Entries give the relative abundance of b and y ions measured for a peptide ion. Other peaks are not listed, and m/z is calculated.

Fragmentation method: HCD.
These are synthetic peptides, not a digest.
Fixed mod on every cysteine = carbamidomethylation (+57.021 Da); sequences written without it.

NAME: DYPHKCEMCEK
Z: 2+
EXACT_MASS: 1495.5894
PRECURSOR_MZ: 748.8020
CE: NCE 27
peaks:
[1350.491,1.2] b10, [1218.506,7.0] y9, [1121.454,6.5] y8, [1061.418,2.5] b8, [984.395,12.2] y7
[930.377,2.0] b7, [856.300,11.5] y6, [801.335,1.0] b6, [696.269,3.0] y5, [691.289,33.8] y10++
[675.749,1.7] b10++, [641.304,3.5] b5, [611.228,1.1] b9++, [609.757,100.0] y9++, [567.227,3.9] y4
[561.230,16.5] y8++, [513.209,3.6] b4, [436.186,3.3] y3, [376.150,1.2] b3, [279.098,2.8] b2
[276.155,2.1] y2, [147.113,2.5] y1

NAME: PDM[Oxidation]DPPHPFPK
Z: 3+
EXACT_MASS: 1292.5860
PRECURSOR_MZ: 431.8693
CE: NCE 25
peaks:
[1050.435,0.4] b9, [934.478,0.9] y8, [819.451,5.5] y7, [806.314,1.9] b7, [722.398,4.2] y6
[669.255,3.0] b6, [625.346,2.8] y5, [598.774,8.9] y10++, [574.247,1.3] b10++, [572.202,3.7] b5
[541.260,3.2] y9++, [525.721,12.4] b9++, [488.287,18.7] y4, [475.149,47.5] b4, [467.743,1.3] y8++
[452.187,1.1] b8++, [410.229,100.0] y7++, [403.661,12.7] b7++, [391.234,1.7] y3, [361.703,4.9] y6++
[360.122,2.7] b3, [313.176,7.0] y5++, [244.647,3.4] y4++, [244.166,15.9] y2, [213.087,5.1] b2
[147.113,2.8] y1

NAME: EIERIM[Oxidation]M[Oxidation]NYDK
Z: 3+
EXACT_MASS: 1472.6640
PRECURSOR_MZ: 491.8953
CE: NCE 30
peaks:
[833.317,19.6] y6, [686.281,28.2] y5, [616.276,100.0] y9++, [551.755,77.9] y8++, [539.246,31.4] y4
[528.278,29.2] b4, [425.203,19.9] y3, [262.140,28.3] y2, [147.113,52.7] y1

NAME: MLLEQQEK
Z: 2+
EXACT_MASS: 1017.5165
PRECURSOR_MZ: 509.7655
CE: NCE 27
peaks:
[887.483,21.9] y7, [872.418,0.4] b7, [774.399,100.0] y6, [743.376,0.4] b6, [661.315,32.5] y5
[615.317,0.6] b5, [532.273,10.7] y4, [487.258,1.6] b4, [444.245,4.7] y7++, [404.214,3.6] y3
[387.703,8.0] y6++, [358.216,5.3] b3, [276.155,1.9] y2, [245.132,42.7] b2, [147.113,2.2] y1

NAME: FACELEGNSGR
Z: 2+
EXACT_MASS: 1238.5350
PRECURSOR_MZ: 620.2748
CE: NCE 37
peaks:
[1092.474,15.5] y10, [1021.437,62.8] y9, [861.406,63.0] y8, [732.363,100.0] y7, [619.279,91.7] y6
[508.186,3.5] b4, [490.237,93.9] y5, [433.215,8.2] y4, [379.143,22.9] b3, [319.172,11.7] y3
[232.140,6.2] y2, [219.113,24.7] b2, [175.119,39.0] y1

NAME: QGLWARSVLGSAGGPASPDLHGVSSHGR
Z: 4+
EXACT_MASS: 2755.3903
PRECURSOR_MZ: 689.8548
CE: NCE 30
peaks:
[1248.608,18.9] y12, [1161.576,57.6] y11, [1068.595,11.8] b10, [1064.523,13.3] y10, [1011.573,14.0] b9
[949.496,38.7] y9, [929.961,16.7] y20++, [898.489,24.4] b8, [876.784,15.7] y27+++, [873.419,24.6] y19++
[857.777,16.7] y26+++, [836.412,47.1] y8, [820.083,14.7] y25+++, [801.393,35.4] y17++, [799.421,10.5] b7
[765.874,94.9] y16++, [737.363,32.4] y15++, [708.853,74.5] y14++, [699.353,100.0] y7, [660.326,31.9] y13++
[642.332,16.0] y6, [624.808,75.5] y12++, [581.292,82.4] y11++, [543.263,31.2] y5, [475.252,24.2] y9++
[472.904,40.6] y14+++, [418.710,41.4] y8++, [369.199,10.6] y3, [299.171,30.5] b3, [186.087,19.6] b2
[175.119,61.6] y1

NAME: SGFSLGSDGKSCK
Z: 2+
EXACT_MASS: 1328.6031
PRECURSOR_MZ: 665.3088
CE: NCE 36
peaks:
[1038.488,30.9] y10, [951.456,27.2] y9, [838.372,100.0] y8, [781.351,16.8] y7, [694.319,10.7] y6
[593.282,2.7] y11++, [579.292,30.9] y5, [522.270,8.6] y4, [519.748,8.5] y10++, [476.232,6.7] y9++
[419.690,8.2] y8++, [394.175,26.2] y3, [379.161,16.4] b4, [307.143,12.3] y2, [292.129,32.2] b3
[147.113,10.4] y1, [145.061,8.5] b2

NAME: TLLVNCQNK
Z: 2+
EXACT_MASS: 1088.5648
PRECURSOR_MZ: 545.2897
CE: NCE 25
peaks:
[988.524,1.6] y8, [943.467,0.5] b8, [875.440,100.0] y7, [762.356,61.0] y6, [701.365,0.4] b6
[663.288,52.1] y5, [549.245,7.0] y4, [541.334,1.3] b5, [494.766,3.7] y8++, [438.224,29.9] y7++
[427.292,6.8] b4, [389.214,2.1] y3, [381.682,1.2] y6++, [332.148,0.9] y5++, [328.223,33.0] b3
[261.156,3.4] y2, [215.139,71.8] b2, [147.113,2.4] y1

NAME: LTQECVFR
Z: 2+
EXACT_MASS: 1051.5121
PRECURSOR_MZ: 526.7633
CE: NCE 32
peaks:
[939.435,40.9] y7, [838.388,100.0] y6, [710.329,79.6] y5, [581.286,44.8] y4, [470.221,6.3] y7++
[421.256,16.4] y3, [419.697,4.7] y6++, [343.198,0.7] b3, [322.187,30.5] y2, [291.147,4.8] y4++
[215.139,17.9] b2, [175.119,16.1] y1

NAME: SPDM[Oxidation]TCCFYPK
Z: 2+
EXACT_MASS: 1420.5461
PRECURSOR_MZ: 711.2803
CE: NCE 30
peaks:
[1237.469,9.7] y9, [1178.395,3.8] b9, [1122.442,11.0] y8, [1015.332,3.1] b8, [975.406,22.8] y7
[874.359,18.3] y6, [714.328,3.5] y5, [667.764,35.7] y10++, [554.297,2.5] y4, [447.154,3.7] b4
[407.229,19.9] y3, [300.119,16.7] b3, [244.166,100.0] y2, [185.092,15.1] b2, [147.113,14.8] y1

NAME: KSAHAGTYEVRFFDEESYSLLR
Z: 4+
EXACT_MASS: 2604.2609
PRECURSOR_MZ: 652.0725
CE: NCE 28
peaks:
[1091.526,7.2] y18++, [1056.008,4.8] y17++, [977.950,30.8] b17++, [976.973,6.1] y15++, [945.442,5.2] b9
[934.434,33.7] b16++, [895.441,13.6] y14++, [869.913,52.4] b15++, [867.457,10.6] y7, [830.920,11.9] y13++
[826.396,9.4] y21+++, [805.392,33.4] b14++, [797.385,9.6] y20+++, [747.878,10.7] b13++, [738.414,47.7] y6
[651.382,79.8] y5, [623.292,12.5] b16+++, [600.810,5.9] b11++, [580.278,14.8] b15+++, [552.289,3.7] b6
[537.263,10.5] b14+++, [495.267,4.2] b5, [488.319,100.0] y4, [473.225,3.7] b9++, [424.230,10.4] b4
[408.704,5.8] b8++, [401.287,18.9] y3, [369.711,5.9] y6++, [327.172,4.6] b7++, [326.195,10.6] y5++
[288.203,19.8] y2, [276.648,3.5] b6++, [248.137,2.8] b5++, [212.619,3.8] b4++, [175.119,24.2] y1

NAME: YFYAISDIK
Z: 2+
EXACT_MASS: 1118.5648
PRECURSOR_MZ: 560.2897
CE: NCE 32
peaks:
[956.509,17.3] y8, [809.440,100.0] y7, [646.377,40.6] y6, [575.340,22.5] y5, [545.239,2.8] b4
[474.202,6.3] b3, [462.256,23.6] y4, [405.224,0.9] y7++, [375.224,7.5] y3, [311.139,42.9] b2
[260.197,28.9] y2, [147.113,8.5] y1

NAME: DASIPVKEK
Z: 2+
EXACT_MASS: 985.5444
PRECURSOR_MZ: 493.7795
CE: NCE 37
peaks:
[840.446,0.9] b8, [800.488,5.8] y7, [713.456,5.7] y6, [600.372,100.0] y5, [503.319,7.6] y4
[404.250,39.7] y3, [400.747,0.3] y7++, [300.689,13.1] y5++, [276.155,16.4] y2, [274.103,50.7] b3
[187.071,49.3] b2, [147.113,7.0] y1

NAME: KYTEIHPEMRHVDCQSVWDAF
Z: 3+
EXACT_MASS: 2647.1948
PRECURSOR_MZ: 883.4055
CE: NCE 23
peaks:
[1260.557,11.6] y20++, [1242.065,29.9] b20++, [1206.547,32.6] b19++, [1179.026,10.6] y19++, [1149.033,43.9] b18++
[1055.994,100.0] b17++, [1006.459,32.6] b16++, [962.943,14.9] b15++, [938.909,17.6] y15++, [818.899,22.1] b13++
[772.399,20.8] b6, [761.385,13.7] b12++, [538.230,14.9] y4, [352.150,7.5] y3, [237.123,24.8] y2
[166.086,43.8] y1